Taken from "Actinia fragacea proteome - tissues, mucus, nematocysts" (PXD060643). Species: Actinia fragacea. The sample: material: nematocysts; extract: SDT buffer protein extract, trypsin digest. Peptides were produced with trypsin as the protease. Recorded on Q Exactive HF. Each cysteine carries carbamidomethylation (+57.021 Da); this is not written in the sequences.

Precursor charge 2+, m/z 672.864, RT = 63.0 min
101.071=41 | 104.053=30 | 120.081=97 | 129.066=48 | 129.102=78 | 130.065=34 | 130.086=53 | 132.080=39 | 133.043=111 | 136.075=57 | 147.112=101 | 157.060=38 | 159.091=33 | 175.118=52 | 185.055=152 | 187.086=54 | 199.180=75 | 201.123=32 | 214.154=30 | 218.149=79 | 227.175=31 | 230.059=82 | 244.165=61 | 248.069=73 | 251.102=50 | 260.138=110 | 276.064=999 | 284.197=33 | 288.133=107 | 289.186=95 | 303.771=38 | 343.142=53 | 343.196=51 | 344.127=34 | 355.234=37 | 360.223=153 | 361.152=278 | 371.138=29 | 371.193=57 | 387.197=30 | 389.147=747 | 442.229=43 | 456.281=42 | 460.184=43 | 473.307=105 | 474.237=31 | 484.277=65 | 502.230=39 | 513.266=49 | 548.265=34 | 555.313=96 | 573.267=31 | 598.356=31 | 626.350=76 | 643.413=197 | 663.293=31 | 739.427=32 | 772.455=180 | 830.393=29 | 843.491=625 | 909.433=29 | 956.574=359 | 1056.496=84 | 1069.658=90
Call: CDIIAEGIIAAAK [99%]
Monoisotopic mass: 1343.7119 Da
Share of listed intensity explained: 72%
Bonds covered: 10 of 12
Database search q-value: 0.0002
Protein match: Succinate--CoA ligase [ADP-forming] subunit beta, mitochondrial (LOC116286396, A0A6P8GWZ0)
Location: 376-388
Order not shown by the fragments: C1-D2, G7-I8
Ions assigned: 129.102: y1-H2O; 130.086: y1-NH3; 133.043: a1; 147.112: y1; 199.180: internal-II-CO; 201.123: y2-NH3; 218.149: y2; 227.175: internal-II; 248.069: a2; 276.064: b2; 284.197: internal-GII; 289.186: y3; 343.196: y4-NH3; 355.234: internal-GIIA; 360.223: y4; 361.152: a3; 371.138: b3-H2O; 371.193: internal-IAEG; 389.147: b3; 456.281: y5-NH3; 473.307: y5; 474.237: a4; 502.230: b4; 573.267: b5; 643.413: y7; 772.455: y8; 843.491: y9; 956.574: y10; 1069.658: y11